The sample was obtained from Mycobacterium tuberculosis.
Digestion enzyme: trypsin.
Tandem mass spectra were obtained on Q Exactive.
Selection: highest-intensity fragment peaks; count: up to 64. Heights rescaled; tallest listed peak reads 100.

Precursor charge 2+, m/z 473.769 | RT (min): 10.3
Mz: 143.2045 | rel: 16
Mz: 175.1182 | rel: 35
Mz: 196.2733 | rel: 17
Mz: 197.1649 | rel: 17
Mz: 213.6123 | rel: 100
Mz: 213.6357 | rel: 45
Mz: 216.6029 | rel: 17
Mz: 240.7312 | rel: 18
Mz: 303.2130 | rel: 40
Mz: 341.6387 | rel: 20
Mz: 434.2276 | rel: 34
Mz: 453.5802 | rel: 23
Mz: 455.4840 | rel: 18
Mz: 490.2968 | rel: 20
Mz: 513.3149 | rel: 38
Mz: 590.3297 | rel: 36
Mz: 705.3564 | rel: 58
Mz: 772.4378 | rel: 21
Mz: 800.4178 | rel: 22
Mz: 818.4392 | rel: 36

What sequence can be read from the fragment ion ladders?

Given a precursor m/z of 473.769 and a charge of 2+, the neutral mass equals 945.523 Da.

y series | from C-terminus | start H2O + H+ (19.018):
y1 175.1182: +156.1004 = R
y2 303.2130: +128.0948 = K
y? 590.3297: +287.1167 = a gap that could be T + W
y? 705.3564: +115.0267 = D
y? 818.4392: +113.0828 = L/I
From the end of the y ladder to the whole peptide (MH+): 128.09 = K

Sequence with mass gaps: KLD[287.1167]KR. Read L as L or I.

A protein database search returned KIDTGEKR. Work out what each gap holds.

TGE accounts for the 287.1167 gap (calc. 287.112).
Its calculated mass is 945.524 Da, and the precursor gives 945.523.

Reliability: confident, 99%
Assignments: {"705.3564": "y6", "303.2130": "y2", "818.4392": "y7", "590.3297": "y5", "175.1182": "y1", "800.4178": "y7-H2O"}